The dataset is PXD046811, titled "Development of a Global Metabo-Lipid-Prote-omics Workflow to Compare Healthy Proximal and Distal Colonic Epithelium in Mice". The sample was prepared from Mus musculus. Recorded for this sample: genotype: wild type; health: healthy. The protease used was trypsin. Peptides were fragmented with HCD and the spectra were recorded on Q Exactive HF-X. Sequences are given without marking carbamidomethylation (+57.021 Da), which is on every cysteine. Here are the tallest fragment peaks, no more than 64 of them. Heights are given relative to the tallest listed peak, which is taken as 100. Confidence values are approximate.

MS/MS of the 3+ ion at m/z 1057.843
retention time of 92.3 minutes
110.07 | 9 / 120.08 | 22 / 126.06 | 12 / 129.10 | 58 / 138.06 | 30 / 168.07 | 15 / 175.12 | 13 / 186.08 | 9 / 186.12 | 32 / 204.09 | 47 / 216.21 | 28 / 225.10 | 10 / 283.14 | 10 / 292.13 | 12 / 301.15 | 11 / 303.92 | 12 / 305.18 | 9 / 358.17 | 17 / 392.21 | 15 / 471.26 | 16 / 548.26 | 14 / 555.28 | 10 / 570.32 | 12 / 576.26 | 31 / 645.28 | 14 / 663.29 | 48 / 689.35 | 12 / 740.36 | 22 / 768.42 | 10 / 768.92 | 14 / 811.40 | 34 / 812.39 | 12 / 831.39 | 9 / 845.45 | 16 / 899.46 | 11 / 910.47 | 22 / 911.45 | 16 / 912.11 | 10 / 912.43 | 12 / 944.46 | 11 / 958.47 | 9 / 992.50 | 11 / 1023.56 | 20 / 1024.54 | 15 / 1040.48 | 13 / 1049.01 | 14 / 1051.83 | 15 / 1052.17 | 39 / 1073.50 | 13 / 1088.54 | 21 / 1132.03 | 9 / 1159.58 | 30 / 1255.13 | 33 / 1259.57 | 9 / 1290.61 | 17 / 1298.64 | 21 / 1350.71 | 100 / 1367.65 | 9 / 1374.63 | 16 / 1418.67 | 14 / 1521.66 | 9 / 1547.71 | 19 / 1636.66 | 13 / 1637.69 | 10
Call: FGSFHSPALEDADFDGKPMVLVAGQYSTGK
ID confidence: 99%
Modifications: none; Protein: EH domain-containing protein 2 (Ehd2, Q8BH64); Order taken from the database: F1-S3, F4-H5, P7-A8, G16-K17, P18-V20, G24-Q25, T28-K30
Annotated peaks: 1350.71 (y13), 129.10 (y1-H2O), 663.29 (b6), 1052.17 (parent-NH3+++), 811.40 (y8), 1255.13 (y24++), 186.12 (y2-H2O), 576.26 (b5), 740.36 (y7), 120.08 (F immonium), 910.47 (y9), 1298.64 (y25++), 1023.56 (y10), 1051.83 (parent-H2O+++), 392.21 (y4), 768.92 (y15++ isotope), 548.26 (a5), 645.28 (b6-H2O), 1073.50 (b10), 292.13 (b3), 899.46 (y17++), 301.15 (internal DGK), 992.50 (y19++), 944.46 (b9), 555.28 (y5), 225.10 (internal HS), 768.42 (y15++), 110.07 (H immonium), 305.18 (y3), 1259.57 (b12), 831.39 (b8), 1521.66 (b14)